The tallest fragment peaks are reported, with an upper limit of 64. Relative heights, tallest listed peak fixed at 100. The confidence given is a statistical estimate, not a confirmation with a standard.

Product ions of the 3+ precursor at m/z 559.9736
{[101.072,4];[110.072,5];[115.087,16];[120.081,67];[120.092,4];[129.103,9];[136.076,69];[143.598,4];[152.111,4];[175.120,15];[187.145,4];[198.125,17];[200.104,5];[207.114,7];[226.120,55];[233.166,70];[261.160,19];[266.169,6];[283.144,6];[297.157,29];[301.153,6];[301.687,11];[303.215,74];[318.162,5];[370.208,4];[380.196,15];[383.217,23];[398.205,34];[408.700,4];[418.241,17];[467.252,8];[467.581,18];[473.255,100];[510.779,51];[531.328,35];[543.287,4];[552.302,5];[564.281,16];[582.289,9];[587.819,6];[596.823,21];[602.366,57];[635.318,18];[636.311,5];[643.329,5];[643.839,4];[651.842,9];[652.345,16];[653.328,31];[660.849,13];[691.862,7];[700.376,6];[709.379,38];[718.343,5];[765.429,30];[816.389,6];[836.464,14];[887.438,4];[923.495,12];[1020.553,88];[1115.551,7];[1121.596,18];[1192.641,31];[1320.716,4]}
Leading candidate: LFPQATPSAYAIDKR
Assignment confidence: high, 99%
Also possible: n/a
Theoretical neutral mass: 1676.8886 Da; Precursor error: +6.2 ppm; Explained intensity: 84%; Cleavages seen: 13 of 14; Observed mass: 1676.899 Da; Residues whose order the peaks leave open: L1-F2
Fragment ions: imm. Q (101.072); imm. F (120.081); imm. Y (136.076); y2-NH3++ (143.598); y2++ (152.111); y1 (175.120); PQ-CO internal (198.125); QA internal (200.104); PQ internal (226.120); a2 (233.166); b2 (261.160); y4++ (266.169); QAT-H2O internal (283.144); PQA internal (297.157); QAT internal (301.153); y5++ (301.687); y2 (303.215); y6++ (383.217); PQAT internal (398.205); y3 (418.241); y13+++ (473.255); y9++ (510.779); y4 (531.328); y10-H2O++ (552.302); PQATPS internal (582.289); y11-H2O++ (587.819); y11++ (596.823); y5 (602.366); y12-H2O++ (651.842); y12-NH3++ (652.345); y12++ (660.849); y13-H2O++ (700.376); y13++ (709.379); y6 (765.429); y7 (836.464); y8 (923.495); y9 (1020.553); y10 (1121.596); y11 (1192.641); y12 (1320.716)

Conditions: This sample is of Desulfofundulus sp. TPOSR origin. The sample: strain: TPOSR (DSM 110707); genome: GCF_011393055.1; material: cells; treatment: lactate (20 mM) as electron donor; time: mid-exponential phase. Proteins were subjected to digestion with trypsin. Fragmentation was carried out by HCD, with Orbitrap Exploris 480 as the instrument.